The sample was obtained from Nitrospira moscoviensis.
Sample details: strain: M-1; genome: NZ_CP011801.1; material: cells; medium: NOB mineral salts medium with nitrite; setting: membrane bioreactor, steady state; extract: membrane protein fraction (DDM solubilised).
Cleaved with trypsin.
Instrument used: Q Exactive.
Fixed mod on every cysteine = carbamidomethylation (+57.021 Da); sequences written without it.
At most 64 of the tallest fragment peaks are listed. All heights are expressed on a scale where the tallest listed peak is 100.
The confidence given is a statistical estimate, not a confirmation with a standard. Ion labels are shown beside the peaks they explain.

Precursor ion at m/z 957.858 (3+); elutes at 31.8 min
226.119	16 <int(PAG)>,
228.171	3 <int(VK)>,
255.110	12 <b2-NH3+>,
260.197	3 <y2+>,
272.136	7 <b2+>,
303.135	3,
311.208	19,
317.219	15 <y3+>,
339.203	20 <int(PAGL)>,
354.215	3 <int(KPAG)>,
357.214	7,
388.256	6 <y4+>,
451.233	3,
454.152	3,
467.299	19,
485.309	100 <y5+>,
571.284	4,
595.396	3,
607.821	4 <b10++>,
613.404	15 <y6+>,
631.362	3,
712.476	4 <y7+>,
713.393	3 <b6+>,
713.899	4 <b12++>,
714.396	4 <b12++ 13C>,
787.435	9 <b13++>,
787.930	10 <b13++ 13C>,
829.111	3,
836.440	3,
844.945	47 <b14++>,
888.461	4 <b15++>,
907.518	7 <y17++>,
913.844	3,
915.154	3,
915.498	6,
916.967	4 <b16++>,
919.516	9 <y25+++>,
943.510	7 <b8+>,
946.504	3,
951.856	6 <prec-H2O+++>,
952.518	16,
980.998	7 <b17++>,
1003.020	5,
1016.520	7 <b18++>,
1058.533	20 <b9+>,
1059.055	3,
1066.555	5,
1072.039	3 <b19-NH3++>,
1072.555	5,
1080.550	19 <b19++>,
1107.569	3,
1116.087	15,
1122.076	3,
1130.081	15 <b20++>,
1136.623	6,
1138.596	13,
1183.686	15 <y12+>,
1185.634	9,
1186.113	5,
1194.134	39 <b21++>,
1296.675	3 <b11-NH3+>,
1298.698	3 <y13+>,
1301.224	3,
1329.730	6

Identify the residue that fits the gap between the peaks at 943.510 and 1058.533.
The spacing comes out at 115.023. That corresponds to aspartate (D), residue mass 115.027.

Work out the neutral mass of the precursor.
2870.552 Da, i.e. (m/z − 1.00728) × 3.

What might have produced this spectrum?
DRLTINMVDRVLFDSGQAQVKPAGLK (prob. 0.99)